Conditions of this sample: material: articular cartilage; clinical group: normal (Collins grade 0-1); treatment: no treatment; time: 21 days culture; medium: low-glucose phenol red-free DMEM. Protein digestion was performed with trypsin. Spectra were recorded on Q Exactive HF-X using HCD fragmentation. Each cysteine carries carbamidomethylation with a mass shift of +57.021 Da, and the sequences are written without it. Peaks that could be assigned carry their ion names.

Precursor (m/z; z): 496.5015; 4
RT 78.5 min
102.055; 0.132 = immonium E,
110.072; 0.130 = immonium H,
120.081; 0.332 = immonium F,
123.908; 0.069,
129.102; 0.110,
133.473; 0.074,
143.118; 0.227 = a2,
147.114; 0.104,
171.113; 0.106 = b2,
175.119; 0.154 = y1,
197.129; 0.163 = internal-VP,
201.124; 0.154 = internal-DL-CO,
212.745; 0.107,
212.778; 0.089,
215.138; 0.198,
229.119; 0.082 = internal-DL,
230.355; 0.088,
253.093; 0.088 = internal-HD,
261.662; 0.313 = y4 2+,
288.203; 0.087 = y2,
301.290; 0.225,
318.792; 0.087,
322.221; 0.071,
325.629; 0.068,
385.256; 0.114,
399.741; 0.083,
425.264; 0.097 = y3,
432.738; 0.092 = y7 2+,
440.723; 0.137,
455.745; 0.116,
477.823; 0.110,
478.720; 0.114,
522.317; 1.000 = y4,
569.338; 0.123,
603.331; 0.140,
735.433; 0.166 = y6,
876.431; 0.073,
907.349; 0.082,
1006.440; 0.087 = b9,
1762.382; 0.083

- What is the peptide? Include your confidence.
  VAFHDFSSDLENVPHLR - 0.99

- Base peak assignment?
  m/z: 522.317 | Ion: y4 | Description: the last 4 residues (PHLR), charge 1+

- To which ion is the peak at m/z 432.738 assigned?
  The ion observed at m/z 432.738 is y7 2+. It represents the last 7 residues (ENVPHLR), charge 2+.

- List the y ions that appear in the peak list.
  y1, y2, y3, y4, y6 and y7.